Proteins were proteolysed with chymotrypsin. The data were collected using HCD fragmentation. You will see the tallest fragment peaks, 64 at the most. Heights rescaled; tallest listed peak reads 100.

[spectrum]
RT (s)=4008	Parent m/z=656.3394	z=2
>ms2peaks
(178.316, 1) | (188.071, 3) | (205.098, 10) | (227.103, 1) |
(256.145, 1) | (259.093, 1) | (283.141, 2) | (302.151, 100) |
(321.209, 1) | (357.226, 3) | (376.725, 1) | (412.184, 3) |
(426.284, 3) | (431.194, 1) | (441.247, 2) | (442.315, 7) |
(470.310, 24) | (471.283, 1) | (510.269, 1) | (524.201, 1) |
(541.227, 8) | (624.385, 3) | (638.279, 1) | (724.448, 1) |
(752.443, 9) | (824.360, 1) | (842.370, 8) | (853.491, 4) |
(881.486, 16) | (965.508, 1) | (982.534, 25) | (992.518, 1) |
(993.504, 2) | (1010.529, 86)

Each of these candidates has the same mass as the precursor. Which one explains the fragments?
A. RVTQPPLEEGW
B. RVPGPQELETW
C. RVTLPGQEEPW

C, that is, RVTLPGQEEPW. Compare the matched b and y ions: 2 for A, 1 for B and 12 for C.

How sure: 99%
Assigned peaks:
mz,ion
302.151,y2
1010.529,b9
982.534,a9
470.310,b4
881.486,b8
205.098,y1
752.443,b7
842.370,y7
541.227,int(PGQEE)
442.315,a4
853.491,a8
624.385,b6
357.226,b3
412.184,int(PGQE)
993.504,b9-NH3
441.247,b8++
283.141,int(PGQ)
724.448,a7
259.093,int(EE)
376.725,b7++
227.103,int(EP)
824.360,y7-H2O
638.279,int(PGQEEP)
431.194,y3
992.518,b9-H2O